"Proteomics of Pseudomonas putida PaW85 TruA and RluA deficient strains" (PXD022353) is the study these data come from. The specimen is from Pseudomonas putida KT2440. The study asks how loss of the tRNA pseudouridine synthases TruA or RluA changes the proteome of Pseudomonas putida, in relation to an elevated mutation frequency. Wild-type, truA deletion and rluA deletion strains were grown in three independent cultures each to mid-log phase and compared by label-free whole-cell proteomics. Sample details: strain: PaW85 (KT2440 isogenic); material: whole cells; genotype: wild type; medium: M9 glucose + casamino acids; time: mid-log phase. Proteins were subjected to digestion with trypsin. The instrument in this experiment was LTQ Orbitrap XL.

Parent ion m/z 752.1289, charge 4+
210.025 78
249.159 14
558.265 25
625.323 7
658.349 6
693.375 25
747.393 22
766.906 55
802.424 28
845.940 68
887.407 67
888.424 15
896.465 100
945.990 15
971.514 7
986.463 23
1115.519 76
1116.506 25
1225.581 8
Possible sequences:
1) AEQEKSVDVEVTSAFALNQEQQDKLAK (confidence 90%)
PTMs: none | Elemental formula: C128H209N35O48 | Error: -4.1 ppm | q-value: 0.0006 | Protein: ATP synthase subunit delta (atpH, Q88BX1) | Residues: 102-128 | Protein's organism: Pseudomonas putida | Residues whose order the peaks leave open: A1-D8, V9-E10, A16-K27
Peak assignments: [(693.375, "y12^2"), (766.906, "y13^2 +F"), (802.424, "y14^2 +A"), (845.940, "y15^2 +S"), (896.465, "y16^2 +T"), (945.990, "y17^2 +V"), (887.407, "b8"), (1115.519, "b10 +VE"), (558.265, "b10^2")]